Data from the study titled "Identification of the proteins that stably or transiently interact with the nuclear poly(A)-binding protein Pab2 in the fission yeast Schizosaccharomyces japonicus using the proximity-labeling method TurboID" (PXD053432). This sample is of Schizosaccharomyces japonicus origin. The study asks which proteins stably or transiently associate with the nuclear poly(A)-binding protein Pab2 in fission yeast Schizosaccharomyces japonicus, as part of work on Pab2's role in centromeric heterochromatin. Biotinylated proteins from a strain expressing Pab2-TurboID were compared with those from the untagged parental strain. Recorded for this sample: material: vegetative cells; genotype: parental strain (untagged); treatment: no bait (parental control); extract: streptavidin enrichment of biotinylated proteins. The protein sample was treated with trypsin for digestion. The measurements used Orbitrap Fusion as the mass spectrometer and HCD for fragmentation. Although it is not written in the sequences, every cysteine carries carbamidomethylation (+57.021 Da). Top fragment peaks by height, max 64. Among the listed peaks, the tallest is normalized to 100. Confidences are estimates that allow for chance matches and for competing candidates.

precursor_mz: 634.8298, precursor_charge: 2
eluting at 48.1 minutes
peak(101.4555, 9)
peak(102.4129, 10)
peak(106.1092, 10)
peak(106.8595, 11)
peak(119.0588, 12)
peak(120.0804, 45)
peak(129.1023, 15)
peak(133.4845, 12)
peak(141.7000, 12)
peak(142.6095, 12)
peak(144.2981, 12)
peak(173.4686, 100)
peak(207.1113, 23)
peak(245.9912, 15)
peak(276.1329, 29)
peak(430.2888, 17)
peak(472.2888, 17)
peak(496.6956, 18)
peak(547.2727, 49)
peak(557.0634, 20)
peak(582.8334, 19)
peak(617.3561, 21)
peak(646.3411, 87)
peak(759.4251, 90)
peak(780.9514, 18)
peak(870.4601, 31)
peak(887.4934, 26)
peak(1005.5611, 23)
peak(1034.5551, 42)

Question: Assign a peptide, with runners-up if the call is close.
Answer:
- FSFQIVGDEVK 0.99

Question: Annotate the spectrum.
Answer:
- 547.2727: y5+
- 646.3411: y6+
- 759.4251: y7+
- 1034.5551: y9+
- 129.1023: y1-H2O+
- 870.4601: y8-NH3+
- 207.1113: a2+
- 276.1329: internal FQ
- 120.0804: F immonium

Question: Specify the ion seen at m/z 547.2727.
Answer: You are looking at y5+ at m/z 547.2727, which corresponds to the last 5 residues (GDEVK), charge 1+.

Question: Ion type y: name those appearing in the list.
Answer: y5, y6, y7 and y9.